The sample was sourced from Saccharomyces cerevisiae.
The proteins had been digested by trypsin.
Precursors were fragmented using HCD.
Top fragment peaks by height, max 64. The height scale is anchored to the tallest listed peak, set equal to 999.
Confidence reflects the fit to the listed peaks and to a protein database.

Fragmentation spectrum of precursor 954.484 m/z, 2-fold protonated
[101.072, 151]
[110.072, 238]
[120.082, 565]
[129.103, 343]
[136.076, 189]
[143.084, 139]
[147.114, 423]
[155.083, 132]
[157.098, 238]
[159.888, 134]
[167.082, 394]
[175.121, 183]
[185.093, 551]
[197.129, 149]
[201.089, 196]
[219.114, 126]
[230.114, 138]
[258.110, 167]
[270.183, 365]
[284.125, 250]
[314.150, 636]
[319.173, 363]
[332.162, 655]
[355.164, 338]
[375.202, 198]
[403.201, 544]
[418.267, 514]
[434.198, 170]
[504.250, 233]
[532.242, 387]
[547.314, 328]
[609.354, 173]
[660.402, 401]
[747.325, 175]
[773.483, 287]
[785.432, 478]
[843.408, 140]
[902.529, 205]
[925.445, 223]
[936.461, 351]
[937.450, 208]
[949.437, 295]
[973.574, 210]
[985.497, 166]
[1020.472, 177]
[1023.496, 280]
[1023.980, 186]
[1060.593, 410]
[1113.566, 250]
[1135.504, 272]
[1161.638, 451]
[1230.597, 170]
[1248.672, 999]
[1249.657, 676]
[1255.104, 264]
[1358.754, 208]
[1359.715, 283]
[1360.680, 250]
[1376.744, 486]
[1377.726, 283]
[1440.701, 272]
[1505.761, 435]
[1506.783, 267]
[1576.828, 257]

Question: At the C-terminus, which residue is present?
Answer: That is lysine (K).

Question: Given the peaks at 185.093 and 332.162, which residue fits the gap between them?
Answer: Observed 147.069, residue mass 147.068, matched to phenylalanine (F).

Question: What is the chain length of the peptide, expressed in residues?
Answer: 18 amino acid residues.

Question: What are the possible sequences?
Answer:
1. PSFAEQSTSAEILETGIK | 0.99

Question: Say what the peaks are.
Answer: 101.07 imm(Q) | 120.08 imm(F) | 129.10 y1-H2O | 147.11 y1 | 157.10 a2 | 167.08 b2-H2O | 185.09 b2 | 201.09 int. AE | 219.11 int. FA | 230.11 int. EQ-CO | 258.11 int. EQ | 314.15 b3-H2O | 332.16 b3 | 403.20 b4 | 418.27 y4 | 504.25 a5 | 532.24 b5 | 547.31 y5 | 660.40 y6 | 747.33 b7 | 773.48 y7 | 902.53 y8 | 973.57 y9 | 1060.59 y10 | 1135.50 b11 | 1161.64 y11 | 1230.60 b12-H2O | 1248.67 y12 | 1358.75 y13-H2O | 1359.72 y13-NH3 | 1376.74 y13 | 1505.76 y14 | 1576.83 y15

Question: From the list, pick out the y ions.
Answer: y1, y4, y5, y6, y7, y8, y9, y10, y11, y12, y13, y14 and y15.

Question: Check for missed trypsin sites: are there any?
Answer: None.

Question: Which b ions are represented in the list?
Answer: b2, b3, b4, b5, b7 and b11.